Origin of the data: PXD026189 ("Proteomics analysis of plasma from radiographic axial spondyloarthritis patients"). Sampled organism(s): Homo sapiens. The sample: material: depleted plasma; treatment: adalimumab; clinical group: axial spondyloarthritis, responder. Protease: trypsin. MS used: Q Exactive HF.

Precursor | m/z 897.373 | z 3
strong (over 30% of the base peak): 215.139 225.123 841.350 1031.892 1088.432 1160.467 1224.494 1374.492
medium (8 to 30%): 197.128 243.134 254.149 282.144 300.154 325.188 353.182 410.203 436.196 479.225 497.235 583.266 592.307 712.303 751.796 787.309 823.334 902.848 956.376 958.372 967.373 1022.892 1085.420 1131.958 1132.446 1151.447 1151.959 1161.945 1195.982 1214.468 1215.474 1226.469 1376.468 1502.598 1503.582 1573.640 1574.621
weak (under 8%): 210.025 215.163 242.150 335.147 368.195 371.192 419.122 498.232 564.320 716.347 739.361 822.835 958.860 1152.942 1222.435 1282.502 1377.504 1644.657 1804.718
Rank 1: Q[+0.9840]LGAGSIEEC[+57.0215]AAKC[+57.0215]EEDEEFTC[+57.0215]R (99%)
Modifications: deamidation on Q1, carbamidomethylation on C10, carbamidomethylation on C14 and carbamidomethylation on C22
Chemical formula: C107H168N30O45S3
Calculated mass: 2689.0942 Da
Intensity explained: 80%
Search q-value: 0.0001
Taxon: Homo sapiens
Measured neutral mass: 2689.097 Da
Peak identities:
215.139 → a2+
1224.494 → y21++
1160.467 → y19++
1031.892 → y16++
1374.492 → y10+
225.123 → b2-H2O+
841.350 → y6+
1088.432 → y17++
353.182 → b4-H2O+
583.266 → y4+
1131.958 → y18++
956.376 → y7+
712.303 → y5+
1085.420 → y8+
410.203 → b5-H2O+
967.373 → y15++
1502.598 → y11+
282.144 → b3-H2O+
243.134 → b2+
902.848 → y14++
497.235 → b6-H2O+
1215.474 → y21-H2O++
300.154 → b3+
1214.468 → y9+
1195.982 → y20++
1573.640 → y12+
1151.959 → y19-NH3++
1022.892 → y16-H2O++
751.796 → y11++
436.196 → y3+
787.309 → y12++
823.334 → y6-H2O+
958.372 → y15-H2O++
1151.447 → y19-H2O++
335.147 → y2+
958.860 → y15-NH3++
822.835 → y13++
1644.657 → y13+
242.150 → internal LGA
419.122 → internal EEC[+57.0215]
371.192 → b4+
739.361 → b8-H2O+
1804.718 → y14+